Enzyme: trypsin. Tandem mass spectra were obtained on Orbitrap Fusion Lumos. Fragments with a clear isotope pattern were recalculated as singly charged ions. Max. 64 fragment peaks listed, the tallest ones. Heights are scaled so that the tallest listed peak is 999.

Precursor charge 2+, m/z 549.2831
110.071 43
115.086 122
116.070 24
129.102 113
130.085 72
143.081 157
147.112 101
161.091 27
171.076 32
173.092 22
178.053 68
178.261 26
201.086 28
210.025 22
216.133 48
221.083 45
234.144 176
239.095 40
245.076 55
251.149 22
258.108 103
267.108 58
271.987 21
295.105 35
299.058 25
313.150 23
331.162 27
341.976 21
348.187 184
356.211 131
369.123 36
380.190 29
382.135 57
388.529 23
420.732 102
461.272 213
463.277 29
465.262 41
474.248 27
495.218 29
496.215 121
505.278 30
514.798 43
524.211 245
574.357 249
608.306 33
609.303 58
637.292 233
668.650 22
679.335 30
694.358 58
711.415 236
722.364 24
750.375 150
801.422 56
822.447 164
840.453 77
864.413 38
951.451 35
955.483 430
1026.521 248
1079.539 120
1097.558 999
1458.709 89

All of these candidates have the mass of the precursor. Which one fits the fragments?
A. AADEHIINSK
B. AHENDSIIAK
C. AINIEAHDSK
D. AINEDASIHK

Select A (AADEHIINSK). b and y ions that find a matching peak: 18 for A, 3 for B, 5 for C and 3 for D.

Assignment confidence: 99%
Fragment matches:
110.071 Imm-H
115.086 a2
129.102 y1-H2O
130.085 y1-NH3
143.081 b2
147.112 y1
216.133 y2-H2O
234.144 y2
245.076 DE internal
251.149 HI internal
258.108 b3
267.108 EH internal
331.162 y3-NH3
348.187 y3
356.211 y6(2+)
380.190 EHI internal
382.135 DEH internal
420.732 y7(2+)
461.272 y4
495.218 DEHI internal
496.215 a5
524.211 b5
574.357 y5
637.292 b6
711.415 y6
750.375 b7
822.447 y7-H2O
840.453 y7
864.413 b8
951.451 b9
955.483 y8
1026.521 y9
1097.558 precursor